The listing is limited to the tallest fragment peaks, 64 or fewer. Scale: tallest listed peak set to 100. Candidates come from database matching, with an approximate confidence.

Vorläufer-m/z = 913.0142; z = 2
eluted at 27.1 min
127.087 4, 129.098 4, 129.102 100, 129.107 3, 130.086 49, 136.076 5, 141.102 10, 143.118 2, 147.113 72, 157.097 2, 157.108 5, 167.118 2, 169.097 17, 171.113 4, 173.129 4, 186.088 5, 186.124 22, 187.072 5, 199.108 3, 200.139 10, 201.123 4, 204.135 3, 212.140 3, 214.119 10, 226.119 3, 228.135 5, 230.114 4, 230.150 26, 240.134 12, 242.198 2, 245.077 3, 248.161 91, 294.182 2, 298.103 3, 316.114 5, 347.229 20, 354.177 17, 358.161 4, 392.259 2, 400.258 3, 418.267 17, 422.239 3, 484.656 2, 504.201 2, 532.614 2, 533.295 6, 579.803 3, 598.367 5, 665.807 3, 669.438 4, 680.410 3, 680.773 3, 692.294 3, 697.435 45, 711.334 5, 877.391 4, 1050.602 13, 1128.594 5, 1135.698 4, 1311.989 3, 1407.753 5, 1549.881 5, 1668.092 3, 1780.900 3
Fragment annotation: [(129.102, "y1-H2O+"), (248.161, "y2+"), (147.113, "y1+"), (130.086, "y1-NH3+"), (697.435, "b6+"), (230.150, "y2-H2O+"), (347.229, "y3+"), (354.177, "int PAAN"), (418.267, "y4+"), (169.097, "int PA"), (1050.602, "b10+"), (240.134, "int PAA"), (200.139, "int LN-CO"), (141.102, "int PA-CO"), (533.295, "y5+"), (1128.594, "y11+"), (228.135, "int LN"), (186.088, "int AN"), (1407.753, "b13+"), (598.367, "b5+"), (187.072, "int DA"), (316.114, "int EDA"), (171.113, "int AV"), (201.123, "int TV"), (358.161, "int IED"), (173.129, "int TV-CO"), (669.438, "a6+"), (400.258, "y4-H2O+"), (680.410, "b6-NH3+"), (245.077, "int ED"), (298.103, "int EDA-H2O"), (143.118, "int AV-CO"), (242.198, "a2+")]
Peptide matches:
* RLNITVPAANIEDAVTK, probability 99%
Modifications: none
Calculated monoisotopic mass: 1824.0105 Da
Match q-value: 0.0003
From protein: Trigger factor (tig, A0A191W2Z4)
Order taken from the database: R1-T5, P7-N10, I11-E12

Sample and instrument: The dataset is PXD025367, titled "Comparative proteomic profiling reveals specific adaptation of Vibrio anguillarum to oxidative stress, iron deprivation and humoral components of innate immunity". Sample: Vibrio anguillarum. Proteins were digested with trypsin. Data were collected with HCD fragmentation on Q Exactive.